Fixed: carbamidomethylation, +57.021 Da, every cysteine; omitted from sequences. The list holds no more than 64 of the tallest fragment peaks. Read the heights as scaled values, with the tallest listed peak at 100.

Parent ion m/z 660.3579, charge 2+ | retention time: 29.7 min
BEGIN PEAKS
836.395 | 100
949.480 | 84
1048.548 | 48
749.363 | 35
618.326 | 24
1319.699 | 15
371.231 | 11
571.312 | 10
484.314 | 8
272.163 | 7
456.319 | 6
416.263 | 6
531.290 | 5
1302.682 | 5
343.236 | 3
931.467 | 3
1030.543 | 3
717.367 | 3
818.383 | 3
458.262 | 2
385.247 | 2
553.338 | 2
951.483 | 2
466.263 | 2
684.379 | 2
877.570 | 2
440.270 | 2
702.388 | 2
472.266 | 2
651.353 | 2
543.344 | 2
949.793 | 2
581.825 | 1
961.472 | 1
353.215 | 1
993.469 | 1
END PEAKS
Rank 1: TGIVLSMSDGIAR
Certainty: very strong
Runners-up: n/a
Mods: none
Chemical formula: C55H98N16O19S
Theoretical neutral mass: 1318.6915 Da
Share of listed intensity explained: 90%
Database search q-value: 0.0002
From protein: ATP synthase subunit alpha (atp1, A0A222AK68)
Observed mass: 1318.701 Da
Cleavage: one end was not made by the enzyme
Annotation:
416.263,y4
531.290,y5
618.326,y6
749.363,y7
836.395,y8
949.480,y9
1048.548,y10
272.163,b3
371.231,b4
484.314,b5
702.388,b7
961.472,b10
818.383,y8-18
931.467,y9-18
1030.543,y10-18
553.338,b6-18
684.379,b7-18
343.236,a4
456.319,a5
651.353,precursor-18^2+
1319.699,precursor

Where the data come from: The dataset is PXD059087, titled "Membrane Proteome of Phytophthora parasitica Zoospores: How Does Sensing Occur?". The sample was taken from Phytophthora nicotianae. Experimental condition: material: zoospore flagella membrane fraction; time: zoospore stage; medium: V8 liquid medium, then 2% water agar for 7 days, zoospores released in water; extract: membrane-enriched (Mem-PER), SDS-PAGE gel band in-gel tryptic digest. The proteins were cleaved with trypsin. Acquisition was done on timsTOF Pro.